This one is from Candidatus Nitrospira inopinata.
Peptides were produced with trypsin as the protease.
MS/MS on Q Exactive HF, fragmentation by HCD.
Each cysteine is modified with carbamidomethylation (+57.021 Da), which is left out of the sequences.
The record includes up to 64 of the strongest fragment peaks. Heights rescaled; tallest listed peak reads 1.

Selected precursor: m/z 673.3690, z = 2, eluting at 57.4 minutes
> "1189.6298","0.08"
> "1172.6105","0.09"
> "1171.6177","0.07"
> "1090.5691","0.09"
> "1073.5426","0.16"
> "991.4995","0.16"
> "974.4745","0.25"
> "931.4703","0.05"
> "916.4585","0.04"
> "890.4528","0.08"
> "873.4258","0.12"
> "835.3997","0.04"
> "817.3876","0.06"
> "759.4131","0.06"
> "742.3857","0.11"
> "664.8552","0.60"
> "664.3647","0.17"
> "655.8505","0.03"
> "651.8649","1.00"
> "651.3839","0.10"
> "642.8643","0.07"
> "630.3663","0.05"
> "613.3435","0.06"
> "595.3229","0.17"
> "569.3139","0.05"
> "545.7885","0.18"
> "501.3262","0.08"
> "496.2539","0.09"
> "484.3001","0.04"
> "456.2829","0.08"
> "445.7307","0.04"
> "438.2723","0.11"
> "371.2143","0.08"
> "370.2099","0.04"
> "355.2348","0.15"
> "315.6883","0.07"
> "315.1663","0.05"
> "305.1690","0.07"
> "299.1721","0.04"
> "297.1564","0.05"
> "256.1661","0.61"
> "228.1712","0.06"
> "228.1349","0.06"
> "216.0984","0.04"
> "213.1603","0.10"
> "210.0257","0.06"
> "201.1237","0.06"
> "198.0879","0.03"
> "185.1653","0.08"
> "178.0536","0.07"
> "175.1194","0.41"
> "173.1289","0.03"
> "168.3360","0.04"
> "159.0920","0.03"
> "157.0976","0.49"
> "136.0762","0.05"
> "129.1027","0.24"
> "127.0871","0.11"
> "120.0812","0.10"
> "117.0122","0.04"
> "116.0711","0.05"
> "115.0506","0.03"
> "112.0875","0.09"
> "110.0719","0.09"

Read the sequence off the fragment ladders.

In neutral form, the 2+ precursor at m/z 673.3690 has a mass of 1344.723 Da.

Start at 19.018 (water plus a proton) and follow the y series from the C-terminus:
y1 175.1194: +156.1016 = R
y ion 501.3262: +326.2068 = residues left unassigned
y ion 630.3663: +129.0401 = E
y ion 759.4131: +129.0468 = E
y ion 890.4528: +131.0397 = M
y ion 991.4995: +101.0467 = T
y ion 1090.5691: +99.0696 = V
y ion 1189.6298: +99.0607 = V
Mass difference, last y ion to MH+: 156.10 = a mass that would fit R, or G + V

Here is the b series, read from the N-terminus and starting from a proton (1.007):
b ion 157.0976: +156.0903 = a mass that would fit R, or G + V
b ion 256.1661: +99.0685 = V
b ion 355.2348: +99.0687 = V
b ion 456.2829: +101.0481 = T
b ion 1171.6177: +715.3348 = residues left unassigned
From the last b ion to the whole peptide (MH+, less water): 156.10 = R

That gives {156.0903}VVTMEE{326.2068}R; these steps do not settle the rest.

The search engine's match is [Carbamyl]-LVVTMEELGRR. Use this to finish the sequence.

Gap 156.0903 -> [Carbamyl]-L (156.090)
Gap 326.2068 -> LGR (326.207)
Whole peptide: calculated 1344.718 Da, measured 1344.723.

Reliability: fairly confident
Peak assignments: [(175.12, "y1"), (501.33, "y4"), (630.37, "y5"), (315.69, "y5^2+"), (759.41, "y6"), (890.45, "y7"), (445.73, "y7^2+"), (991.50, "y8"), (496.25, "y8^2+"), (1090.57, "y9"), (545.79, "y9^2+"), (1189.63, "y10"), (595.32, "y10^2+"), (157.10, "b1"), (256.17, "b2"), (355.23, "b3"), (456.28, "b4"), (1171.62, "b10"), (371.21, "y3-NH3"), (484.30, "y4-NH3"), (613.34, "y5-NH3"), (742.39, "y6-NH3"), (873.43, "y7-NH3"), (974.47, "y8-NH3"), (1073.54, "y9-NH3"), (1172.61, "y10-NH3"), (438.27, "b4-H2O"), (569.31, "b5-H2O"), (129.10, "a1"), (228.17, "a2"), (664.36, "precursor-H2O^2+"), (664.86, "precursor-NH3^2+"), (173.13, "internal-VT-CO"), (201.12, "internal-VT"), (112.09, "imm. R-NH3")]